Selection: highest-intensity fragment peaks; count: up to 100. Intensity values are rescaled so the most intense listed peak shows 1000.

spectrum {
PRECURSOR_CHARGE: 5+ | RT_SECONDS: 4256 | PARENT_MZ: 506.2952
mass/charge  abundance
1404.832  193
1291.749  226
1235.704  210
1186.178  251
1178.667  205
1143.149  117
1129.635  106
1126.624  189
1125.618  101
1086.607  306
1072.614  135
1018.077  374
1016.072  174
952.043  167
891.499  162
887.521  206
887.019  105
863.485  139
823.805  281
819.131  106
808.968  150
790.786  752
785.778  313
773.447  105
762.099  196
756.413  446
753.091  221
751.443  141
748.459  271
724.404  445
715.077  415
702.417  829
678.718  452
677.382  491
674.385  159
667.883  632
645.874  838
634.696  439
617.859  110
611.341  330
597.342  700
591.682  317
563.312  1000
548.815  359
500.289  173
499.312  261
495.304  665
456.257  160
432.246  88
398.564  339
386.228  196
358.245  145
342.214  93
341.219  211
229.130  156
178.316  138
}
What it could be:
1) GVALHRPDVYLLPPAREQLNLR | high
PTMs: none | Monoisotopic mass: 2526.4183 Da | Mass error: +8.4 ppm | Intensity explained: 82%
Assigned peaks: 341.219 b4, 358.245 c4, 386.228 z3, 398.564 y10(3+), 432.246 c8(2+), 456.257 y7-17(2+), 495.304 c5, 499.312 z4, 500.289 y8(2+), 548.815 y9(2+), 563.312 c10(2+), 591.682 c16(3+), 597.342 y10(2+), 611.341 b11(2+), 634.696 c17(3+), 645.874 z11(2+), 667.883 b12(2+), 677.382 c18(3+), 678.718 z17(3+), 702.417 z12(2+), 715.077 c19(3+), 724.404 z18(3+), 748.459 c7, 753.091 c20(3+), 756.413 z6, 762.099 z19(3+), 773.447 c14(2+), 785.778 z20(3+), 790.786 c21(3+), 808.968 c15(2+), 863.485 c8, 887.019 c16(2+), 887.521 c16(2+) M+1, 1125.618 c10, 1178.667 z10+1, 1186.178 y20(2+), 1235.704 y21(2+), 1291.749 z11+1, 1404.832 z12+1

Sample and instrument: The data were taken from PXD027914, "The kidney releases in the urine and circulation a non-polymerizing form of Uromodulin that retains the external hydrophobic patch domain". organism=Homo sapiens. Conditions of this sample: method: Orbitrap Fusion Lumos, trypsin digest, EThcD. Proteolysis: trypsin. The fragmentation method was EThcD.